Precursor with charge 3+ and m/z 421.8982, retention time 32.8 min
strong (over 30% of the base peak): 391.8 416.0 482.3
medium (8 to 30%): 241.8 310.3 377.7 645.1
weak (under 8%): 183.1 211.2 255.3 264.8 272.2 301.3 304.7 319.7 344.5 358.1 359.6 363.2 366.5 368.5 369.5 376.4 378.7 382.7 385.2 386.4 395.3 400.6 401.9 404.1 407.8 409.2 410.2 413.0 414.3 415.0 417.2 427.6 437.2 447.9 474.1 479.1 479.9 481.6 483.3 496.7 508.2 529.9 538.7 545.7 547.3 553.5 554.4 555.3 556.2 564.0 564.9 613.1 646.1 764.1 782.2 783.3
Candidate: (tmt)-NWDHPLPR
Estimated confidence: secure, 99%
Not ruled out: none found
Mods: a TMT 6/10/11-plex tag on the N-terminus
Chemical formula: C55[13C]4H87N16[15N]O14
Calculated monoisotopic mass: 1262.6723 Da
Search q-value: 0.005
Observed mass: 1262.673 Da
Annotated peaks:
y4 2+: 241.8
y2: 272.2
y5 2+: 310.3
y3: 385.2
b4 2+: 391.8
p-H2O 3+: 416.0
y4: 482.3
y4 iso1: 483.3
b6 2+: 496.7
b3: 645.1
b3 iso1: 646.1
b4: 782.2
b4 iso1: 783.3

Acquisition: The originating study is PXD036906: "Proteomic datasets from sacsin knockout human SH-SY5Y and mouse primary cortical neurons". The sample is from Mus musculus. The protease used was trypsin. Spectra were acquired by CID fragmentation. MS2 resolution: low (0.5 m/z tolerance).